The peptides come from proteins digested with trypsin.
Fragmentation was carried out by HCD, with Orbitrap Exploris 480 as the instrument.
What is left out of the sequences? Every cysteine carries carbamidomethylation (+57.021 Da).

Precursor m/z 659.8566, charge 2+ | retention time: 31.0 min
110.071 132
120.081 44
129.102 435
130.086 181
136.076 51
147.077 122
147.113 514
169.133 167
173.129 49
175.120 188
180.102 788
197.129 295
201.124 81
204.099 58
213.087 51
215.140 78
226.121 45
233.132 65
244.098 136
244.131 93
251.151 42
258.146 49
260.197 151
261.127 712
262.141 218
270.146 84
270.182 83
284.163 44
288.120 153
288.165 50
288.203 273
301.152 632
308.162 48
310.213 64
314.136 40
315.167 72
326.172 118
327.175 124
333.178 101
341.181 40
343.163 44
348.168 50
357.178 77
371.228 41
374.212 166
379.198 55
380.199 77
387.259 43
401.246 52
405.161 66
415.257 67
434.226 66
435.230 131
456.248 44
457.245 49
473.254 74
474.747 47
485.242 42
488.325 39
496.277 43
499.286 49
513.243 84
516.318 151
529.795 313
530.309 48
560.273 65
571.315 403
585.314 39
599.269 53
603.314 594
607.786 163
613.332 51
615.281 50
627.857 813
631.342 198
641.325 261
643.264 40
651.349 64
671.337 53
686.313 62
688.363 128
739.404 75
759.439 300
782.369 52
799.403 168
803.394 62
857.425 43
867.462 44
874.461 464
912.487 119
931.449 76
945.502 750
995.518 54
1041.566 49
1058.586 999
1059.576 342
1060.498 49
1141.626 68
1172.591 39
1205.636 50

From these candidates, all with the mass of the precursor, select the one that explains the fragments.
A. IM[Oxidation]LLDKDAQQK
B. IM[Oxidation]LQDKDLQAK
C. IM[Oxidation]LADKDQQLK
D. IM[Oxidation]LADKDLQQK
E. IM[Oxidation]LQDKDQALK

C. Looking at matched b and y ions, we get 10 for A, 10 for B, 19 for C, 17 for D and 11 for E.

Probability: 0.99
Fragment matches: y9 (1058.586), prec-CH4SO 2+ (627.857), y8 (945.502), b2 (261.127), y10 2+ (603.314), y1 (147.113), y7 (874.461), y1-H2O (129.102), y10-CH4SO 2+ (571.315), y9 2+ (529.795), y6 (759.439), b2-CH4SO (197.129), y5 (631.342), y1-NH3 (130.086), b3 (374.212), y2 (260.197), y4 (516.318), b6 (688.363), DK internal (244.131), b8 (931.449), b7-CH4SO (739.404), y8 2+ (473.254), ADK internal (315.167), y10-CH4SO (1141.626), a2 (233.132), b5 (560.273), b3-CH4SO (310.213), prec-NH3 2+ (651.349), b7 (803.394), b9-CH4SO (995.518), b6-NH3 (671.337), y5-H2O (613.332), y10 (1205.636), y4-NH3 (499.286), y9-NH3 (1041.566), b8-CH4SO (867.462), b5-CH4SO (496.277), y7-NH3 (857.425), y3-NH3 (371.228), b10 (1172.591)